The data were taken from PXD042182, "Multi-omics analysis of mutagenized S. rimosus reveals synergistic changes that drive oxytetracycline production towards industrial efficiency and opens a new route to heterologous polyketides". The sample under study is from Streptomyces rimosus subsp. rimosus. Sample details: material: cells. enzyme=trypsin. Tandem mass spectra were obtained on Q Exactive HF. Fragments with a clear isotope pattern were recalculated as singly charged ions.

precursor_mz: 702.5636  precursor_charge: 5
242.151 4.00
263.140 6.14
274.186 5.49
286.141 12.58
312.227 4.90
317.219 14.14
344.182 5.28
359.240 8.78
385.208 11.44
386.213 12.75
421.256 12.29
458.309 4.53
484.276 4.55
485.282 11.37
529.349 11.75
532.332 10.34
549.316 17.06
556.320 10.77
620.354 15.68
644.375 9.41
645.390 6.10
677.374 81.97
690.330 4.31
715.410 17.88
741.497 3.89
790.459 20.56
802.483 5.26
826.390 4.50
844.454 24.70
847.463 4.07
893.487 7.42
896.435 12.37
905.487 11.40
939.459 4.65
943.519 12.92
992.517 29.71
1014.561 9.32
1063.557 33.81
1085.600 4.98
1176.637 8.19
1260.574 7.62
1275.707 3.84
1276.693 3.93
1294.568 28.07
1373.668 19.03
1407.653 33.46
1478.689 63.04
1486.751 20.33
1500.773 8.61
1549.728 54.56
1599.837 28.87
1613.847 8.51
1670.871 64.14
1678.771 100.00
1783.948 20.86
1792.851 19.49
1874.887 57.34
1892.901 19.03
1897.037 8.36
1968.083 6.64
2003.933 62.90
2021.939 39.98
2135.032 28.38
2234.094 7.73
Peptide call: VAAAHDERGEEELAAELTELVVLASDLGAQFVR
Match confidence: 0.99
Not ruled out: none close
Formula: C152H246N42O53
Monoisotopic mass: 3507.7845 Da
Matched intensity: 65%
Bond coverage: 21 of 32
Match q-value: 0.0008
Protein match: 3-dehydroshikimate dehydratase (asbF, A0ABY3Z6R1)
Protein's organism: Streptomyces rimosus
Peak annotations: 1678.771 -> b16+, 677.374 -> y6+, 1478.689 -> b14+, 2003.933 -> b19-H2O+, 1874.887 -> b18-H2O+, 1549.728 -> b15+, 2021.939 -> b19+, 1063.557 -> y10+, 1407.653 -> b13+, 992.517 -> y9+, 2135.032 -> b20+, 1294.568 -> b12+, 790.459 -> y7+, 1892.901 -> b18+, 549.316 -> y4+, 620.354 -> y5+, 286.141 -> internal-DLG, 896.435 -> b17++, 421.256 -> y3+, 385.208 -> internal-ELAA, 905.487 -> y8+, 1176.637 -> y11+, 2234.094 -> b21+, 274.186 -> y2+, 344.182 -> internal-ELT, 312.227 -> internal-LVV, 242.151 -> b3+, 1275.707 -> y12+